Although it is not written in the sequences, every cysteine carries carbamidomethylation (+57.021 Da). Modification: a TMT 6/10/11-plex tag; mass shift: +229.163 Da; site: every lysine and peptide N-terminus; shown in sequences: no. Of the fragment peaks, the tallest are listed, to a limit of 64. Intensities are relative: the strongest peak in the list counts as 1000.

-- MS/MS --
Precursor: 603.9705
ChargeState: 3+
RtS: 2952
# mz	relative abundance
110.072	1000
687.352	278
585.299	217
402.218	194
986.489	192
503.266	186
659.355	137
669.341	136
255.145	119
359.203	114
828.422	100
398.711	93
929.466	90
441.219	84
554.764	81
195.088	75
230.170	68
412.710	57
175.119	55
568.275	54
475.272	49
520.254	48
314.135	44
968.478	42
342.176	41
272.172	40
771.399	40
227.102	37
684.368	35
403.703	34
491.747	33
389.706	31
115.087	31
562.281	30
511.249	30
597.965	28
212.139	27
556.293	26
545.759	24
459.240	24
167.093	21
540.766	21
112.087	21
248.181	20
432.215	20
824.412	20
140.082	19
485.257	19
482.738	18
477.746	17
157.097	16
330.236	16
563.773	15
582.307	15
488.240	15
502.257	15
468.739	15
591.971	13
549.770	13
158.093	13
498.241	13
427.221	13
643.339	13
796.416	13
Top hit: GDTPSHGTGSVPESPR
Confidence in the match: confident, 99%
Modifications: only the fixed ones
Chemical formula: C72[13C]4H121N22[15N]O28
Share of listed intensity explained: 89%
Bond coverage: 12 of 15
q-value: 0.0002
Stretches of unproven order: G1-D2, P4-S5, P12-E13
Assigned peaks:
  175.119 y1 +R
  272.172 y2 +P
  359.203 y3 +S
  585.299 y5 +PE
  684.368 y6 +V
  771.399 y7 +S
  828.422 y8 +G
  929.466 y9 +T
  986.489 y10 +G
  562.281 y11^2+ +H
  402.218 b2 +GD
  503.266 b3 +T
  687.352 b5 +PS
  824.412 b6 +H
  412.710 b6^2+
  441.219 b7^2+ +G
  491.747 b8^2+ +T
  520.254 b9^2+ +G
  563.773 b10^2+ +S
  158.093 y1-17
  255.145 y2-17
  342.176 y3-17
  568.275 y5-17
  968.478 y10-18
  485.257 b3-18
  582.307 b4-18
  669.341 b5-18
  403.703 b6-18^2+
  432.215 b7-18^2+
  482.738 b8-18^2+
  511.249 b9-18^2+
  554.764 b10-18^2+
  475.272 a3
  659.355 a5
  796.416 a6
  597.965 parent-18^3+
  167.093 internal HG-28
  195.088 internal HG
  227.102 internal PE
  314.135 internal DTP
  110.072 imm. H
  112.087 imm. R-17
  230.170 tag ion

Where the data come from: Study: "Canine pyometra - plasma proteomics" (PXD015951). Sampled organism(s): Canis lupus familiaris. Sample details: material: blood plasma. Peptides were produced with trypsin as the protease. Source instrument: Q Exactive Plus.